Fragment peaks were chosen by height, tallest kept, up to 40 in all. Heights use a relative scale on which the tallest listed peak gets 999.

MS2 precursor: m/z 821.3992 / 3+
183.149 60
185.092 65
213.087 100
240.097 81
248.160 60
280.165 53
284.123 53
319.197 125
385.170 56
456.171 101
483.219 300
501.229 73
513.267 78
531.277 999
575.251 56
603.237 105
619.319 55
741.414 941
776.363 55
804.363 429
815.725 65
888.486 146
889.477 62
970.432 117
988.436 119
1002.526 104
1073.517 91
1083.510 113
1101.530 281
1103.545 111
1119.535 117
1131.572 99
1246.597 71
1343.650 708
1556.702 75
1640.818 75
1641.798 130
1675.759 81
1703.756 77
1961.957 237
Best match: EQKDPSHPSLPDENFPIPDATK
Estimated confidence: 0.99
Could also be: -
Elemental formula: C108H164N28O38 | Error: -0.1 ppm | Intensity explained: 84% | Backbone bonds with an ion: 11 of 21 | Protein match: Importin N-terminal domain-containing protein (SMACR_03497, A0A8S8ZF36) | Taxon: Sordaria macrospora
Peak annotations: 185.092 [b3-NH3 2+]; 213.087 [int. DP]; 240.097 [b2-H2O]; 248.160 [y2]; 284.123 [int. PDA]; 319.197 [y3]; 385.170 [int. PDAT]; 456.171 [int. PDEN]; 483.219 [b4-H2O]; 501.229 [b4]; 513.267 [y5-H2O]; 531.277 [y5]; 603.237 [int. PDENF]; 619.319 [int. PSHPSL]; 741.414 [y7]; 804.363 [b7-H2O]; 815.725 [precursor-NH3 3+]; 888.486 [y8]; 1002.526 [y9]; 1101.530 [b10-H2O]; 1119.535 [b10]; 1131.572 [y10]; 1246.597 [y11]; 1343.650 [y12]; 1556.702 [b14-H2O]; 1640.818 [y15]; 1703.756 [b15-H2O]; 1961.957 [y18]

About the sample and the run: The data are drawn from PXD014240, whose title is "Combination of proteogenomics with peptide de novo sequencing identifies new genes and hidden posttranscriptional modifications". The sample material stems from Sordaria macrospora. Recorded for this sample: strain: R19027 (wild type); genotype: wild type; genome: PRJNA391581; material: mycelium; time: 7 days; medium: BMM liquid medium; method: trypsin digestion, pH 8. Cleaved with trypsin.